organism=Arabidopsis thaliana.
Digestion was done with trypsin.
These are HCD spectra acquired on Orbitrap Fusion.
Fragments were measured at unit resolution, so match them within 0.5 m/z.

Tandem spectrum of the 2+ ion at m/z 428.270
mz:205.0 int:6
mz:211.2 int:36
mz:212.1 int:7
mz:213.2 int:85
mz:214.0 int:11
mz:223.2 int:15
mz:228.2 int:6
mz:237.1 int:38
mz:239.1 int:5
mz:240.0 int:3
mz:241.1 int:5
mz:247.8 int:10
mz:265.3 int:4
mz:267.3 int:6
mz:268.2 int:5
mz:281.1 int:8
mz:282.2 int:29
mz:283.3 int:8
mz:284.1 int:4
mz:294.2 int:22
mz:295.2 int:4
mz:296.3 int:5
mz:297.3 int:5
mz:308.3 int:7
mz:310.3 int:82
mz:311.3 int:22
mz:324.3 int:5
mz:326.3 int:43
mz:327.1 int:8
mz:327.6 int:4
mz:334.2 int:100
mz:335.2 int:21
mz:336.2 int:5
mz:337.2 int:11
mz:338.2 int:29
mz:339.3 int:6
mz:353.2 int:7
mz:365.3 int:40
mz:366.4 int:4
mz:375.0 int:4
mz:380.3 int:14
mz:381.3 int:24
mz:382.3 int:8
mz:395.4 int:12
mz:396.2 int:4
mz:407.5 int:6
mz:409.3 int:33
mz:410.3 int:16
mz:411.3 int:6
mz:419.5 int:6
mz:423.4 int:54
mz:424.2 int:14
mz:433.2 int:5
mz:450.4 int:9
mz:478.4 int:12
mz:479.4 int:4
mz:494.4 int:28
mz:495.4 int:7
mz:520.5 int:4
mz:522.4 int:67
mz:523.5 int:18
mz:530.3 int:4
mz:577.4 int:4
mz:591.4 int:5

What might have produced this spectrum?
IVLPVPAF (prob. 95%)

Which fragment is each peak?
334.2 [y3] | 213.2 [b2] | 522.4 [b5] | 423.4 [b4] | 326.3 [b3] | 237.1 [y2] | 494.4 [a5] | 523.5 [b5 13C] | 424.2 [b4 13C] | 395.4 [a4] | 308.3 [b3-H2O] | 433.2 [y4] | 530.3 [y5]

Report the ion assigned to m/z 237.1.
The m/z 237.1 peak is y2, meaning the last 2 residues (AF), charge 1+.